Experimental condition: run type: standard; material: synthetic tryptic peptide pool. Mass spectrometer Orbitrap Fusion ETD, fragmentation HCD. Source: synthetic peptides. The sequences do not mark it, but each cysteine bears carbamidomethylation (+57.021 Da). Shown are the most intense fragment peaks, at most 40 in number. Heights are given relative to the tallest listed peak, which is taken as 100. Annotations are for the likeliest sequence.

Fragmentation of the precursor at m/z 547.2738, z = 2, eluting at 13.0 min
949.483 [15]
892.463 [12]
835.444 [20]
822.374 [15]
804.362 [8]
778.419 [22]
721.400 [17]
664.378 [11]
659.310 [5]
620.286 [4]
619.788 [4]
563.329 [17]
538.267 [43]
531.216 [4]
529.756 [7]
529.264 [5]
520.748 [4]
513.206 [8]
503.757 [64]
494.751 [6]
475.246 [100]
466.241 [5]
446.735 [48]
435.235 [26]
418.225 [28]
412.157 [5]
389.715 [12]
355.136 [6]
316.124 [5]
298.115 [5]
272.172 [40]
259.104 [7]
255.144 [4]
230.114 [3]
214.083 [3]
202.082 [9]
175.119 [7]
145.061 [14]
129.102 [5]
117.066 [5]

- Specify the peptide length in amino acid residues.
  It has 12 residues.

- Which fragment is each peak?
  117.066 -> a(2), 145.061 -> b(2), 175.119 -> y(1), 202.082 -> b(3), 255.144 -> y(2)-NH3, 259.104 -> b(4), 272.172 -> y(2), 298.115 -> b(5)-H2O, 316.124 -> b(5), 355.136 -> b(6)-H2O, 389.715 -> y(7)++, 412.157 -> b(7)-H2O, 418.225 -> y(8)++, 435.235 -> y(3), 446.735 -> y(9)++, 466.241 -> y(10)-H2O++, 475.246 -> y(10)++, 494.751 -> y(11)-H2O++, 503.757 -> y(11)++, 513.206 -> b(8)-H2O, 531.216 -> b(8), 538.267 -> parent-H2O++, 563.329 -> y(4), 659.310 -> b(9), 664.378 -> y(5), 721.400 -> y(6), 778.419 -> y(7), 804.362 -> b(10)-H2O, 822.374 -> b(10), 835.444 -> y(8), 892.463 -> y(9), 949.483 -> y(10)

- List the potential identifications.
  SGGGGGGTKYPR (99%)

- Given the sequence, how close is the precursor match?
  Calculated m/z 547.2729 implies an error of +1.7 ppm.

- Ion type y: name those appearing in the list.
  y1, y2, y3, y4, y5, y6, y7, y8, y9, y10 and y11.

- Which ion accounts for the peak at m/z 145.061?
  m/z 145.061 is due to b(2), that is, the first 2 residues (SG), charge 1+.